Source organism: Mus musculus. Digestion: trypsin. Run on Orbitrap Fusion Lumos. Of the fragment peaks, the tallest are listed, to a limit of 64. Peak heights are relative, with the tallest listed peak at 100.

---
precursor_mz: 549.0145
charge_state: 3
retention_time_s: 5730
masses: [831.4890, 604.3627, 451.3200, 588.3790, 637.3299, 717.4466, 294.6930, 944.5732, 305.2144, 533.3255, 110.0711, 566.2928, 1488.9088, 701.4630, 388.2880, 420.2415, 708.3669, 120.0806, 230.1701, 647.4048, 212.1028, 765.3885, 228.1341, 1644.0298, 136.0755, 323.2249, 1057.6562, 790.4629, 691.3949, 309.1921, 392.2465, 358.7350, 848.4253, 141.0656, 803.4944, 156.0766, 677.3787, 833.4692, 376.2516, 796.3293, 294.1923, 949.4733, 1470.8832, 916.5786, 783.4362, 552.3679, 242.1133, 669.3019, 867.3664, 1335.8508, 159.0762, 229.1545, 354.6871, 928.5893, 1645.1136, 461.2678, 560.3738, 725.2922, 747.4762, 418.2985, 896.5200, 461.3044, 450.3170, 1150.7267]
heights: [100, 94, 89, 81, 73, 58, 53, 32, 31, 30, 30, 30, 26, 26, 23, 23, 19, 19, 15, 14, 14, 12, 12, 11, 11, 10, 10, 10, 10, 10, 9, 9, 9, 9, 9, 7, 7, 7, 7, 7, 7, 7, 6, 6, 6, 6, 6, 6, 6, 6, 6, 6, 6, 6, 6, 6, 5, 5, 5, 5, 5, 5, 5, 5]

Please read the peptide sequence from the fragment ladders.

The uncharged mass of the precursor at m/z 549.0145 (3+) is 1644.022 Da.

In the y series, reading runs from the C-terminus and begins at water plus a proton (19.018):
y1 451.3200: +432.3022 = K(+304.21)
y2 588.3790: +137.0590 = H
y3 701.4630: +113.0840 = L/I
y5 928.5893: +227.1263 = a gap that fits A + R, or L/I + N, or Q + V (order open)
From the last y ion up to MH+: 716.44 = residues left unassigned

b series, reading in from the N-terminus, initial value a proton (1.007):
b1 420.2415: +419.2342 = D with the terminal +304.21
b2 533.3255: +113.0840 = L/I
b3 604.3627: +71.0372 = A
b4 717.4466: +113.0839 = L/I
b5 831.4890: +114.0424 = N
b6 944.5732: +113.0842 = L/I
b7 1057.6562: +113.0830 = L/I
From: last b ion; to: whole peptide (MH+ - H2O); difference: 569.36 = a gap that fits H + K(+304.21) (order open)

[+304.2071]-DLALNLLHK[+304.2071] is the matched peptide, and its calculated mass is 1644.022 Da. The ladders do not distinguish L from I.

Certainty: 99%
Fragment annotation: 110.07: imm(H); 228.13: int(LN); 294.69: y2++; 305.21: intact tag; 392.25: a1+; 420.24: b1+; 451.32: y1+; 533.33: b2+; 588.38: y2+; 604.36: b3+; 701.46: y3+; 717.45: b4+; 803.49: a5+; 831.49: b5+; 916.58: a6+; 928.59: y5+; 944.57: b6+; 1057.66: b7+